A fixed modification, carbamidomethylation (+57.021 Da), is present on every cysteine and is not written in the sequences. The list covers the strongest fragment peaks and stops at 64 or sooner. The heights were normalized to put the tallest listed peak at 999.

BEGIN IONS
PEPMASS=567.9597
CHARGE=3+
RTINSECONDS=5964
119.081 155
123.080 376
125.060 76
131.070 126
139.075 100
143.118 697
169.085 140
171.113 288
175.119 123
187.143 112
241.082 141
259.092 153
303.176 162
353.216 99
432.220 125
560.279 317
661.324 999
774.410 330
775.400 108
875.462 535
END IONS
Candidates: {"GLEEELGVTLTQEQR": "99%"}
Modified residues: none
Monoisotopic mass: 1700.8581 Da
Mass error: -0.5 ppm
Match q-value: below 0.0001
Species: Chlamydomonas reinhardtii
Order not shown by the fragments: G1-L2, E3-V8
Fragment matches:
mz,ion
175.119,y1 +R
303.176,y2 +Q
432.220,y3 +E
560.279,y4 +Q
661.324,y5 +T
774.410,y6 +L
875.462,y7 +T
171.113,b2 +GL
143.118,a2
241.082,EE-H2O internal
259.092,EE internal

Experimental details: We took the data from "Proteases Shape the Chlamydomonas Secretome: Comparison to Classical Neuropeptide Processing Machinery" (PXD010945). The sample comes from Chlamydomonas reinhardtii. Recorded for this sample: material: soluble secretome of mating gametes; extract: SDS-PAGE gel slice, tryptic digest. The digest was prepared with trypsin. Data acquired on Orbitrap Fusion.